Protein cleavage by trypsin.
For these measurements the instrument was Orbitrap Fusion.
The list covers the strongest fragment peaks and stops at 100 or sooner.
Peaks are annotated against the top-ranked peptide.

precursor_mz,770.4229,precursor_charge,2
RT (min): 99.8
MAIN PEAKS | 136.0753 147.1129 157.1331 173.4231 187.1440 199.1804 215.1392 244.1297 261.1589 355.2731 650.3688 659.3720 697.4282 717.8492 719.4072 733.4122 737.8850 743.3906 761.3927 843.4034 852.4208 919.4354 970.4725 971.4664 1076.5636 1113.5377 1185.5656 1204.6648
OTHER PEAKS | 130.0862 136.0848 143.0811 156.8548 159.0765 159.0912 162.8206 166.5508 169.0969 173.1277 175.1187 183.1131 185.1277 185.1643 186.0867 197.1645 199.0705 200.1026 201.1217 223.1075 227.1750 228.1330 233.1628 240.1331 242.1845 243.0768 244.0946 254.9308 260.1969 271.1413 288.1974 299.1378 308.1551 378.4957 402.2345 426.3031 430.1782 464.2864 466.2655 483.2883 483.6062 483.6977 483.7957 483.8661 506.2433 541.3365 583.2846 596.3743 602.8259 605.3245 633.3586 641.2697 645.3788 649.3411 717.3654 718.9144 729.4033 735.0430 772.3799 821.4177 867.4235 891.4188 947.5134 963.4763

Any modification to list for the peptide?
None to report.

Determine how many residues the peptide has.
Its length is 14 residues.

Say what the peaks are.
136.0753 (immonium Y); 223.1075 (y2); 242.1845 (b2); 244.0946 (int ADG); 355.2731 (b3); 426.3031 (b4); 464.2864 (y4); 541.3365 (b5); 602.8259 (b11^2); 650.3688 (b12-H2O^2); 659.3720 (b12^2); 697.4282 (b7); 947.5134 (b9); 1076.5636 (b10); 1185.5656 (y11); 1204.6648 (b11)

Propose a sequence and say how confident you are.
KLIADGVYSEKLFG
Reliability: firm
Could also be: none

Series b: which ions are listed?
b2, b3, b4, b5, b7, b9, b10, b11 and b12.

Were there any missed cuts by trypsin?
The number of missed sites is 2: after K1 and K11.